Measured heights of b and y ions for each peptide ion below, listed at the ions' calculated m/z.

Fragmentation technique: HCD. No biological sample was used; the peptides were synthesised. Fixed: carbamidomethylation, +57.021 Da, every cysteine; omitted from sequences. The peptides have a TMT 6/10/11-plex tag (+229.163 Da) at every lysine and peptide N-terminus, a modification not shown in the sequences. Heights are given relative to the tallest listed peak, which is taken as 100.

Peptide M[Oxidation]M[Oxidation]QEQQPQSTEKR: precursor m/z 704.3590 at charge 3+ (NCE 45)
picco 175.119 int. 56 [y1]
picco 266.692 int. 35 [y2++]
picco 331.213 int. 3 [y3++]
picco 377.206 int. 19 [b1]
picco 381.737 int. 5 [y4++]
picco 425.253 int. 6 [y5++]
picco 489.283 int. 2 [y6++]
picco 532.377 int. 33 [y2]
picco 537.809 int. 50 [y7++]
picco 601.838 int. 5 [y8++]
picco 652.300 int. 6 [b3]
picco 661.419 int. 5 [y3]
picco 665.867 int. 8 [y9++]
picco 730.389 int. 7 [y10++]
picco 762.467 int. 6 [y4]
picco 794.418 int. 7 [y11++]
picco 849.499 int. 25 [y5]
picco 977.558 int. 12 [y6]
picco 1074.610 int. 100 [y7]
picco 1202.669 int. 10 [y8]
picco 1330.728 int. 6 [y9]
picco 1459.770 int. 4 [y10]

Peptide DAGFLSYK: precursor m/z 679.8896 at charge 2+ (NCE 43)
picco 345.197 int. 100 [b1]
picco 376.276 int. 43 [y1]
picco 416.234 int. 29 [b2]
picco 473.256 int. 56 [b3]
picco 539.339 int. 22 [y2]
picco 620.324 int. 59 [b4]
picco 626.371 int. 30 [y3]
picco 733.408 int. 24 [b5]
picco 739.455 int. 11 [y4]
picco 820.440 int. 12 [b6]
picco 886.524 int. 2 [y5]
picco 943.545 int. 3 [y6]

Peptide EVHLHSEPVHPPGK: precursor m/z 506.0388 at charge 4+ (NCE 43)
picco 265.679 int. 54 [y3++]
picco 298.174 int. 11 [b3++]
picco 314.205 int. 25 [y4++]
picco 359.213 int. 25 [b1]
picco 376.276 int. 38 [y1]
picco 423.245 int. 17 [b5++]
picco 433.297 int. 55 [y2]
picco 458.281 int. 38 [b2]
picco 466.761 int. 9 [b6++]
picco 530.350 int. 100 [y3]
picco 531.282 int. 16 [b7++]
picco 579.809 int. 11 [b8++]
picco 595.340 int. 54 [b3]
picco 627.403 int. 32 [y4]
picco 629.343 int. 6 [b9++]
picco 708.424 int. 34 [b4]
picco 845.483 int. 8 [b5]
picco 1061.558 int. 5 [b7]

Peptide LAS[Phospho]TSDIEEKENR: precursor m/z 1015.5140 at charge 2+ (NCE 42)
picco 175.119 int. 27 [y1]
picco 289.162 int. 39 [y2]
picco 343.254 int. 100 [b1]
picco 414.291 int. 39 [b2]
picco 418.204 int. 6 [y3]
picco 573.819 int. 5 [y7++]
picco 775.462 int. 23 [y4]
picco 904.505 int. 13 [y5]
picco 1033.548 int. 3 [y6]
picco 1146.632 int. 19 [y7]
picco 1261.659 int. 2 [y8]
picco 1348.691 int. 2 [y9]

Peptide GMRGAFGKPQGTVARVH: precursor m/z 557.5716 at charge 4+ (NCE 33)
picco 156.077 int. 100 [y1]
picco 255.145 int. 11 [y2]
picco 287.670 int. 17 [b3++]
picco 316.181 int. 3 [b4++]
picco 411.246 int. 6 [y3]
picco 418.232 int. 6 [b2]
picco 421.918 int. 11 [b8+++]
picco 425.234 int. 3 [b6++]
picco 482.283 int. 8 [y4]
picco 482.770 int. 14 [y9++]
picco 496.955 int. 11 [b10+++]
picco 515.962 int. 6 [b11+++]
picco 549.645 int. 17 [b12+++]
picco 581.352 int. 6 [y5]
picco 582.668 int. 19 [b13+++]
picco 606.347 int. 19 [b14+++]
picco 631.355 int. 3 [b4]
picco 632.373 int. 6 [b8++]
picco 658.380 int. 19 [b15+++]
picco 682.399 int. 8 [y6]
picco 689.909 int. 8 [y11++]
picco 739.421 int. 17 [y7]
picco 763.444 int. 6 [y12++]
picco 823.964 int. 3 [b12++]
picco 827.473 int. 11 [y14++]
picco 867.480 int. 6 [y8]
picco 906.482 int. 6 [b7]
picco 964.532 int. 14 [y9]

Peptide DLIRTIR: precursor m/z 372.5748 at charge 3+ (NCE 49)
picco 175.119 int. 40 [y1]
picco 273.180 int. 1 [y4++]
picco 288.203 int. 9 [y2]
picco 329.722 int. 2 [y5++]
picco 345.197 int. 100 [b1]
picco 364.237 int. 2 [b4++]
picco 386.264 int. 3 [y6++]
picco 389.251 int. 12 [y3]
picco 458.281 int. 16 [b2]
picco 571.365 int. 3 [b3]

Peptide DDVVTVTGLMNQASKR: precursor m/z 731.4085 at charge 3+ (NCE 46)
picco 175.119 int. 36 [y1]
picco 345.197 int. 22 [b1]
picco 460.224 int. 100 [b2]
picco 532.298 int. 3 [y7++]
picco 559.292 int. 48 [b3]
picco 588.840 int. 1 [y8++]
picco 617.350 int. 2 [y9++]
picco 619.409 int. 2 [y3]
picco 658.361 int. 37 [b4]
picco 690.446 int. 4 [y4]
picco 717.408 int. 1 [y11++]
picco 759.409 int. 27 [b5]
picco 858.477 int. 6 [b6]
picco 932.547 int. 4 [y6]
picco 959.525 int. 4 [b7]
picco 1009.553 int. 3 [b15++]
picco 1016.546 int. 6 [b8]
picco 1063.588 int. 5 [y7]
picco 1129.630 int. 3 [b9]
picco 1233.693 int. 4 [y9]
picco 1334.741 int. 5 [y10]
picco 1433.810 int. 2 [y11]
picco 1534.857 int. 2 [y12]

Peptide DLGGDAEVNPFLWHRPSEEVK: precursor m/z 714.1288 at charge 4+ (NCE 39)
picco 345.197 int. 12 [b1]
picco 376.276 int. 22 [y1]
picco 458.281 int. 10 [b2]
picco 466.256 int. 2 [y9+++]
picco 475.344 int. 9 [y2]
picco 503.951 int. 1 [y10+++]
picco 515.303 int. 10 [b3]
picco 537.311 int. 10 [y7++]
picco 552.974 int. 1 [y11+++]
picco 572.324 int. 10 [b4]
picco 585.324 int. 8 [y12+++]
picco 604.387 int. 6 [y3]
picco 605.841 int. 33 [y8++]
picco 687.351 int. 97 [b5]
picco 698.880 int. 48 [y9++]
picco 699.376 int. 33 [y15+++]
picco 733.429 int. 3 [y4]
picco 755.422 int. 50 [y10++]
picco 758.388 int. 52 [b6]
picco 761.397 int. 5 [y17+++]
picco 820.461 int. 5 [y5]
picco 828.957 int. 29 [y11++]
picco 877.483 int. 85 [y12++]
picco 887.431 int. 100 [b7]
picco 917.514 int. 31 [y6]
picco 934.504 int. 25 [y13++]
picco 984.039 int. 4 [y14++]
picco 986.499 int. 14 [b8]
picco 1073.615 int. 2 [y7]
picco 1100.542 int. 16 [b9]
picco 1210.674 int. 2 [y8]
picco 1239.616 int. 3 [b20++]
picco 1396.753 int. 2 [y9]

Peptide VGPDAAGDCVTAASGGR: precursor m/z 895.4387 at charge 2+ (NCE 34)
picco 175.119 int. 15 [y1]
picco 232.140 int. 4 [y2]
picco 289.162 int. 6 [y3]
picco 329.239 int. 73 [b1]
picco 376.194 int. 6 [y4]
picco 386.260 int. 31 [b2]
picco 447.231 int. 8 [y5]
picco 518.268 int. 6 [y6]
picco 598.340 int. 100 [b4]
picco 619.316 int. 9 [y7]
picco 669.377 int. 16 [b5]
picco 718.384 int. 4 [y8]
picco 731.323 int. 3 [y16++]
picco 740.414 int. 15 [b6]
picco 797.435 int. 6 [b7]
picco 878.415 int. 63 [y9]
picco 912.462 int. 39 [b8]
picco 1050.463 int. 18 [y11]
picco 1072.493 int. 9 [b9]
picco 1121.500 int. 15 [y12]
picco 1171.562 int. 5 [b10]
picco 1192.537 int. 75 [y13]
picco 1272.609 int. 7 [b11]
picco 1307.564 int. 5 [y14]
picco 1343.646 int. 5 [b12]
picco 1404.617 int. 14 [y15]
picco 1414.683 int. 8 [b13]
picco 1461.639 int. 47 [y16]

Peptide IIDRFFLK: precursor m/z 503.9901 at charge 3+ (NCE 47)
picco 343.254 int. 70 [b1]
picco 364.237 int. 18 [b4++]
picco 376.276 int. 100 [y1]
picco 456.338 int. 32 [b2]
picco 470.303 int. 12 [y5++]
picco 489.360 int. 55 [y2]
picco 511.305 int. 6 [b6++]
picco 571.365 int. 53 [b3]
picco 584.358 int. 6 [y7++]
picco 636.428 int. 26 [y3]
picco 783.497 int. 15 [y4]

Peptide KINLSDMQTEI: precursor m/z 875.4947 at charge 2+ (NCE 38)
picco 132.102 int. 2 [y1]
picco 362.192 int. 1 [y3]
picco 507.839 int. 8 [b5++]
picco 565.353 int. 100 [b6++]
picco 587.428 int. 12 [b1]
picco 630.873 int. 17 [b7++]
picco 694.902 int. 20 [b8++]
picco 700.512 int. 4 [b2]
picco 745.426 int. 3 [b9++]
picco 809.947 int. 2 [b10++]
picco 814.555 int. 6 [b3]
picco 927.639 int. 2 [b4]
picco 1014.671 int. 2 [b5]
picco 1129.698 int. 13 [b6]
picco 1260.739 int. 3 [b7]
picco 1388.797 int. 1 [b8]

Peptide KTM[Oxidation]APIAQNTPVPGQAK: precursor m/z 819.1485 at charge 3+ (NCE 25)
picco 365.226 int. 24 [y5++]
picco 376.276 int. 10 [y1]
picco 447.313 int. 5 [y2]
picco 463.287 int. 10 [y7++]
picco 513.811 int. 5 [y8++]
picco 594.365 int. 5 [b7++]
picco 658.394 int. 14 [b8++]
picco 715.416 int. 24 [b9++]
picco 729.446 int. 57 [y5]
picco 765.939 int. 100 [b10++]
picco 775.449 int. 14 [y13++]
picco 814.466 int. 5 [b11++]
picco 864.000 int. 62 [b12++]
picco 925.567 int. 57 [y7]
picco 1026.615 int. 10 [y8]
picco 1140.657 int. 10 [y9]
picco 1187.722 int. 5 [b7]
picco 1530.871 int. 5 [b10]

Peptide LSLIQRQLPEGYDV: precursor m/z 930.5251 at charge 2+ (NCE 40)
picco 118.086 int. 3 [y1]
picco 233.113 int. 20 [y2]
picco 343.254 int. 66 [b1]
picco 430.286 int. 74 [b2]
picco 534.840 int. 30 [b7++]
picco 543.370 int. 100 [b3]
picco 591.382 int. 20 [b8++]
picco 639.908 int. 3 [b9++]
picco 656.454 int. 84 [b4]
picco 679.293 int. 35 [y6]
picco 704.430 int. 25 [b10++]
picco 732.940 int. 17 [b11++]
picco 784.513 int. 38 [b5]
picco 792.377 int. 5 [y7]
picco 814.472 int. 9 [b12++]
picco 871.986 int. 21 [b13++]
picco 940.614 int. 26 [b6]
picco 1068.673 int. 10 [b7]
picco 1076.537 int. 5 [y9]
picco 1181.757 int. 7 [b8]
picco 1204.596 int. 5 [y10]
picco 1317.680 int. 8 [y11]
picco 1430.764 int. 4 [y12]
picco 1517.796 int. 16 [y13]